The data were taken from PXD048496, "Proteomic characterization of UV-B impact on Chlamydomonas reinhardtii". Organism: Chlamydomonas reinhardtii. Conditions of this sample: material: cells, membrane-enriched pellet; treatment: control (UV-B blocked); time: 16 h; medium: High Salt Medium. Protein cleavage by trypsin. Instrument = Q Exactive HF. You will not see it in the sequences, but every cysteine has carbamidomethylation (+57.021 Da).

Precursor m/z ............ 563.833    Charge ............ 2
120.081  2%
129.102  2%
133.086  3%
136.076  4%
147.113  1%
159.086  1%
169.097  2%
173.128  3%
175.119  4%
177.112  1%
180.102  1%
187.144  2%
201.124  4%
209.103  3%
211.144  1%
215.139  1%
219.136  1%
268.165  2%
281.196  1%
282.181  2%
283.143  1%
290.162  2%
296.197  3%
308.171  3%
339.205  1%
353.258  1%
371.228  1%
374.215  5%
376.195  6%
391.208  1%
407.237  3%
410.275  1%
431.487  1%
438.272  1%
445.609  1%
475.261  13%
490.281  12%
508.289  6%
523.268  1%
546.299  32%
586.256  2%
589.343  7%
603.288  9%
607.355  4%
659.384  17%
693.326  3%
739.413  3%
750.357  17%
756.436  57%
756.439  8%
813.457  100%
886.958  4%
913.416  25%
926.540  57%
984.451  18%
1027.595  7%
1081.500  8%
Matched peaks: y1 = 175.119, y3 = 376.195, y4 = 475.261, y5 = 546.299, y6 = 659.384, y7 = 756.436, y8 = 813.457, y8++ = 407.237, y9 = 926.540, y10 = 1027.595, b2 = 201.124, b4 = 371.228, y7-NH3 = 739.413, b3-H2O = 296.197, a2 = 173.128, int TL-CO = 187.144, int PL = 211.144, int TL = 215.139, int LGP = 268.165, int PLA = 282.181, int GPLA = 339.205
Best match: VTLGPLAVSNR [0.99]
PTMs: none | Elemental formula: C49H87N15O15 | Calculated mass: 1125.6506 Da | Share of listed intensity explained: 66% | Bond coverage: 9 of 10 | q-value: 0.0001 | Source protein: UTP-monosaccharide-1-phosphate uridylyltransferase (CHLRE_14g621751v5, A0A2K3CY14) | Location: 653-663 | Organism: Chlamydomonas reinhardtii | Observed mass: 1125.651 Da | Residues whose order the peaks leave open: S9-N10
Likely co-fragmented peptide: HAVVTVPAYFNDAQR/3 at m/z 563.29, with b2 = 209.103, b3 = 308.171, y3 = 374.215, b5 = 508.289, y5 = 603.288, b6 = 607.355, y6 = 750.357, y7 = 913.416, y8 = 984.451, y9 = 1081.500